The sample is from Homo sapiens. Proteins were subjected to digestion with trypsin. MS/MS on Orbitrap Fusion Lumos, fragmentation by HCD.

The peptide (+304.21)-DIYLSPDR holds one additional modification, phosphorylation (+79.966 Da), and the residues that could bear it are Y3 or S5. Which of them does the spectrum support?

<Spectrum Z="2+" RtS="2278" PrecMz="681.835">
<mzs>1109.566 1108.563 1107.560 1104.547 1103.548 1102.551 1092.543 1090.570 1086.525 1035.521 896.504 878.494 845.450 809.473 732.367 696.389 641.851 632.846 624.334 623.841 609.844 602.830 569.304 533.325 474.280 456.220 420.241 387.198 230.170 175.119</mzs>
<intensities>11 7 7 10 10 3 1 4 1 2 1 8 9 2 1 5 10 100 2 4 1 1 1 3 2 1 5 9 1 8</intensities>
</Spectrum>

Localized to S5: (+304.21)-DIYLS(+79.97)PDR. b(3) at 696.389 and b(4) at 809.473 will fit S5 but will not fit Y3.

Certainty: almost certain
Ions assigned: 175.119 -> y(1); 387.198 -> y(3); 420.241 -> b(1); 456.220 -> y(4)-H3PO4; 533.325 -> b(2); 569.304 -> y(5)-H3PO4; 632.846 -> parent-H3PO4++; 696.389 -> b(3); 732.367 -> y(6)-H3PO4; 809.473 -> b(4); 845.450 -> y(7)-H3PO4; 878.494 -> b(5)-H3PO4; 1090.570 -> b(7)-H3PO4